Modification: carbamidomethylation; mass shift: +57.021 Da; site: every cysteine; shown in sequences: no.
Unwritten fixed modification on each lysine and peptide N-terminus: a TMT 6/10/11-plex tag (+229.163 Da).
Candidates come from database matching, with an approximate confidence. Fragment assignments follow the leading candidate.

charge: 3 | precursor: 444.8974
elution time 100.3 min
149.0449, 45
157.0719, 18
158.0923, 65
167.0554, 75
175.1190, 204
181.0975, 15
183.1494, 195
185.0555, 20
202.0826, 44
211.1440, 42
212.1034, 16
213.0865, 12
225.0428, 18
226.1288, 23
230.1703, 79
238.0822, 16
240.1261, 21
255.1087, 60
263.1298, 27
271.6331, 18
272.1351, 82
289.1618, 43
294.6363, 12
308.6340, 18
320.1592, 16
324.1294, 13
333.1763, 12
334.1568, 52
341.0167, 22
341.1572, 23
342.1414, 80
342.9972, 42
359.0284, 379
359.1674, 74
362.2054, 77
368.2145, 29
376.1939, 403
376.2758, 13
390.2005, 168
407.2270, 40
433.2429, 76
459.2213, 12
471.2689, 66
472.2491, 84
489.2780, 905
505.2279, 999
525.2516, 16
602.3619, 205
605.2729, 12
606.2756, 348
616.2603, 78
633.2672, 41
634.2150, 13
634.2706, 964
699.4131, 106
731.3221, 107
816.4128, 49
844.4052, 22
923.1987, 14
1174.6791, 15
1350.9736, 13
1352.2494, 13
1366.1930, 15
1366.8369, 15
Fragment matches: {"505.2279": "b2", "634.2706": "b3", "489.2780": "y4", "376.1939": "y3", "606.2756": "a3", "602.3619": "y5", "175.1190": "y1", "183.1494": "PI-CO internal", "390.2005": "b1", "731.3221": "b4", "699.4131": "y6", "472.2491": "y8^2", "272.1351": "y2-NH3", "230.1703": "whole tag", "616.2603": "b3-H2O", "362.2054": "a1", "359.1674": "y3-NH3", "471.2689": "y4-H2O", "158.0923": "y1-NH3", "816.4128": "a5", "202.0826": "SN internal", "289.1618": "y2", "211.1440": "PI internal", "844.4052": "b5"}
Candidate peptides: {"CDEPILSNR": 0.99}
Modifications: only the fixed ones; Theoretical neutral mass: 1331.6706 Da; Explained intensity: 80%; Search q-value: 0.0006; Taxon: Homo sapiens; Measured neutral mass: 1331.670 Da; Residues the ladder does not order: none

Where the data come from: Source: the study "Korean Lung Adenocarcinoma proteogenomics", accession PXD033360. Sample source (organism): Homo sapiens. Recorded for this sample: material: lung tissue; clinical group: never-smoker lung adenocarcinoma without EGFR or ALK alteration; extract: tryptic peptides, high-pH reversed-phase fraction, global proteome; fraction: 10. The proteins had been digested by trypsin. The fragmentation method was HCD, and the measurements were made on Q Exactive.